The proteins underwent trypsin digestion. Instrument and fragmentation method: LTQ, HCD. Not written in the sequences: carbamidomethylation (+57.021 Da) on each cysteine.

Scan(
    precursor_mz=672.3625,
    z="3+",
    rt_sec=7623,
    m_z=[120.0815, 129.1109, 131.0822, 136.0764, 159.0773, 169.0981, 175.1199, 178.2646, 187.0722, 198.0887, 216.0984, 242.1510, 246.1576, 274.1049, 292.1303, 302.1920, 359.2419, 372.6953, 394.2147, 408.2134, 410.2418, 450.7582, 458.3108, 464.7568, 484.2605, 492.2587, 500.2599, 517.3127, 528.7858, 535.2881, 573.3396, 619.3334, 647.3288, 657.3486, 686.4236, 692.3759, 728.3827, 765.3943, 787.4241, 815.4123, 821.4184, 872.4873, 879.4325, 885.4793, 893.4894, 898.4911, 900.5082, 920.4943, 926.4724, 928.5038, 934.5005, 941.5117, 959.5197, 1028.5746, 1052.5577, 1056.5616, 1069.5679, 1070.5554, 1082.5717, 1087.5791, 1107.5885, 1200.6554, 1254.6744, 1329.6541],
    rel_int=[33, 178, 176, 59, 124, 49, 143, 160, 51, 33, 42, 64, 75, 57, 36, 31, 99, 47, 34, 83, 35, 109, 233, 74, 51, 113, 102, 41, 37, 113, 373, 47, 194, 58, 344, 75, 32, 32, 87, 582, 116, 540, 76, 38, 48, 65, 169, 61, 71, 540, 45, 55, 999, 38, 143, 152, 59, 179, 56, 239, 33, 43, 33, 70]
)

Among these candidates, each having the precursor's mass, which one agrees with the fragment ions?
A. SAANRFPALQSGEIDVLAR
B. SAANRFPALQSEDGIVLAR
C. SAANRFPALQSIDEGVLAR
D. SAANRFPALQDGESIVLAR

It's A: SAANRFPALQSGEIDVLAR. Ion matches (b and y): 22 for A, 20 for B, 20 for C and 19 for D.

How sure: very strong, 99%
Fragment assignments: 959.5197 -> y9, 815.4123 -> b8, 872.4873 -> y8, 928.5038 -> b9, 573.3396 -> y5, 686.4236 -> y6, 1087.5791 -> y10, 458.3108 -> y4, 647.3288 -> b6, 1070.5554 -> y10-NH3, 131.0822 -> a2, 900.5082 -> a9, 1056.5616 -> b10, 175.1199 -> y1, 159.0773 -> b2, 535.2881 -> y10-H2O++, 500.2599 -> b5, 359.2419 -> y3, 787.4241 -> a8, 408.2134 -> b8++, 246.1576 -> y2, 464.7568 -> b9++, 1329.6541 -> b13, 242.1510 -> internal LQ, 920.4943 -> y17-NH3++, 1069.5679 -> y10-H2O, 274.1049 -> internal SGE, 941.5117 -> y9-H2O, 187.0722 -> internal GE, 169.0981 -> internal PA, 893.4894 -> y16++, 619.3334 -> a6, 372.6953 -> b7++, 1200.6554 -> y11, 216.0984 -> internal QS, 1028.5746 -> a10, 528.7858 -> b10++, 410.2418 -> internal PALQ, 120.0815 -> immonium F, 1254.6744 -> y12-NH3, 198.0887 -> internal QS-H2O